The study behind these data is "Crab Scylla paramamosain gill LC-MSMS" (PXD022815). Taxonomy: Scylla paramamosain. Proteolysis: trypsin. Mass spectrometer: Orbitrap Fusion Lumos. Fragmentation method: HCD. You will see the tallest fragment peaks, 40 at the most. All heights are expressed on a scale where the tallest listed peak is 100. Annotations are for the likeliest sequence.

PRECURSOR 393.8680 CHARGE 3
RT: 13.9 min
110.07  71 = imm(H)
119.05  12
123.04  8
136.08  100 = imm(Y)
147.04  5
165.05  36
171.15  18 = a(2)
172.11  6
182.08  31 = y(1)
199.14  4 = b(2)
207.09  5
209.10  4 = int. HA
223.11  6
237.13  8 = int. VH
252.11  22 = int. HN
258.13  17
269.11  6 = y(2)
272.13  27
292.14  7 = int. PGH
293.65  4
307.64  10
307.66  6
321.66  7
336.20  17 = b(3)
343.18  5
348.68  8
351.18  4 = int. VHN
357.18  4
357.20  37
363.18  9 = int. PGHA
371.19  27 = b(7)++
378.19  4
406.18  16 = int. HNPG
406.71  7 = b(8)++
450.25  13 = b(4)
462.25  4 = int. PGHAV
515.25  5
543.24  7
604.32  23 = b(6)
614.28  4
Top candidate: VVHNPGHAVSY (secure)
Chemical formula: C53H78N16O15; Cleavages seen: 8 of 10; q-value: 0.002; Protein: Cuticle protein 6 (O3P69_007025, A0AAW0V197); Position in protein: 244-254; Organism: Scylla paramamosain; Specificity: one end was not made by the enzyme